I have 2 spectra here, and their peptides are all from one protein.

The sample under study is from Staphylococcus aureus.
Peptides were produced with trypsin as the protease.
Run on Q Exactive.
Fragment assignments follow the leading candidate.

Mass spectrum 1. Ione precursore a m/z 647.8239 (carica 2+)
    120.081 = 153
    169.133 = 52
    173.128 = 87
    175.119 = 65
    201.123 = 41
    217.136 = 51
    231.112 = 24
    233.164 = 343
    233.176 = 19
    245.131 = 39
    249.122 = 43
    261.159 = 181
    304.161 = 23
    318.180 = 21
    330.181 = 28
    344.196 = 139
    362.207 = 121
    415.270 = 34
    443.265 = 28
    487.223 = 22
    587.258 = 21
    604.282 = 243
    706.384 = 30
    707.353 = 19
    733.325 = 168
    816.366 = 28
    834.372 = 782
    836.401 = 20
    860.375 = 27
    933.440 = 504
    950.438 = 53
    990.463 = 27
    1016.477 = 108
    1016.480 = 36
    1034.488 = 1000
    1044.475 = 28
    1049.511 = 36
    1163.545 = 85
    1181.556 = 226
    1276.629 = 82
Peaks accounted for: 175.119 is y1+ +R | 304.161 is y2+ +E | 604.282 is y4+ +HY | 733.325 is y5+ +E | 834.372 is y6+ +T | 933.440 is y7+ +V | 1034.488 is y8+ +T | 1181.556 is y9+ +F | 261.159 is b2+ +LF | 362.207 is b3+ +T | 587.258 is y4-NH3+ | 816.366 is y6-H2O+ | 1016.480 is y8-H2O+ | 1163.545 is y9-H2O+ | 344.196 is b3-H2O+ | 443.265 is b4-H2O+ | 233.164 is a2+ | 173.128 is int TV-CO | 201.123 is int TV | 231.112 is int FT-H2O | 249.122 is int FT | 120.081 is imm(F)
Possible sequences:
- LFTVTEHYER, 99%

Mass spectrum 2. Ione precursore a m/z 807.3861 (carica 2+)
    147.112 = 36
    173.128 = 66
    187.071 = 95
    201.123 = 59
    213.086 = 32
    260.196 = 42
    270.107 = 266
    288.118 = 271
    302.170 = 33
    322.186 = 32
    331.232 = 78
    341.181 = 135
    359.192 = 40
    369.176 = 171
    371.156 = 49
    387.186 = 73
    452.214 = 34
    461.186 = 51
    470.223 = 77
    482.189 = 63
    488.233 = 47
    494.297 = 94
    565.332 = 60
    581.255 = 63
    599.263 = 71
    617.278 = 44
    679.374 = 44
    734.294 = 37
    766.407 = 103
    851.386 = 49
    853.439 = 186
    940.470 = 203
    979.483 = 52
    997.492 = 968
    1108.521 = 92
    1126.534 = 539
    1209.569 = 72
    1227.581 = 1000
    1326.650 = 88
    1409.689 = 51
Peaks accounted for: 147.112 is y1+ +K | 260.196 is y2+ +I | 331.232 is y3+ +A | 494.297 is y4+ +Y | 565.332 is y5+ +A | 679.374 is y6+ +N | 766.407 is y7+ +S | 853.439 is y8+ +S | 940.470 is y9+ +S | 997.492 is y10+ +G | 1126.534 is y11+ +E | 1227.581 is y12+ +T | 1326.650 is y13+ +V | 187.071 is b2+ +GE | 288.118 is b3+ +T | 387.186 is b4+ +V | 488.233 is b5+ +T | 617.278 is b6+ +E | 979.483 is y10-H2O+ | 1108.521 is y11-H2O+ | 1209.569 is y12-H2O+ | 1409.689 is y14-H2O+ | 270.107 is b3-H2O+ | 369.176 is b4-H2O+ | 470.223 is b5-H2O+ | 599.263 is b6-H2O+ | 359.192 is a4+ | 173.128 is int TV-CO | 201.123 is int TV | 302.170 is int TVT
Possible sequences:
- GETVTEGSSSNAYAIK, 99%

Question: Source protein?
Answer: D-alanine aminotransferase (dat, P63511).

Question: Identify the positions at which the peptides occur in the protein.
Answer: LFTVTEHYER (42-51), GETVTEGSSSNAYAIK (173-188).

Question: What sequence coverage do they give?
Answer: 9% of the sequence (26 out of 282 residues).